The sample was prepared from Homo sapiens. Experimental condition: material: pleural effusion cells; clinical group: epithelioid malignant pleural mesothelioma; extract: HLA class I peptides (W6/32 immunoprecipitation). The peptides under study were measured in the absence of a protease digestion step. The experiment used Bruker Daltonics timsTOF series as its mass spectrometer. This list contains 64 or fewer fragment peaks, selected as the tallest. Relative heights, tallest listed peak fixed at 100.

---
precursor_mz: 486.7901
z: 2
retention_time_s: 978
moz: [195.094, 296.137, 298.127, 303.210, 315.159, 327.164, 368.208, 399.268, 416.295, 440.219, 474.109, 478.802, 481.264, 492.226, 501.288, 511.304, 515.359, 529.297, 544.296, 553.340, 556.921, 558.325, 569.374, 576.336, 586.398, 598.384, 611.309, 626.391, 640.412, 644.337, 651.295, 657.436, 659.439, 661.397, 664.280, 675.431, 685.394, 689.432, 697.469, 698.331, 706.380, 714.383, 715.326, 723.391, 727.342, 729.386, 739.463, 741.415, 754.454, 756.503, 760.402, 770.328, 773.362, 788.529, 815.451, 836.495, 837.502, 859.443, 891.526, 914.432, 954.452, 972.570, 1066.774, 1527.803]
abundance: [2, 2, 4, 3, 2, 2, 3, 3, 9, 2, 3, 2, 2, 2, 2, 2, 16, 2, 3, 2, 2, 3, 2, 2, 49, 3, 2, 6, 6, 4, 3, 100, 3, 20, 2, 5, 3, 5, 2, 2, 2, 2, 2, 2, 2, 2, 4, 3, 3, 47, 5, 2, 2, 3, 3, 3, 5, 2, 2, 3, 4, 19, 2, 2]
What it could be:
1. DTVAAVLKR 99%
Elemental formula: C42H77N13O13; Matched intensity: 61%; Protein's organism: Homo sapiens; Residues the ladder does not order: D1-T2, K8-R9
Assignments: y2 at 303.21, y3-NH3 at 399.27, y3 at 416.30, y4 at 515.36, y5-NH3 at 569.37, y5 at 586.40, y6-NH3 at 640.41, y6 at 657.44, y7 at 756.50, parent at 972.57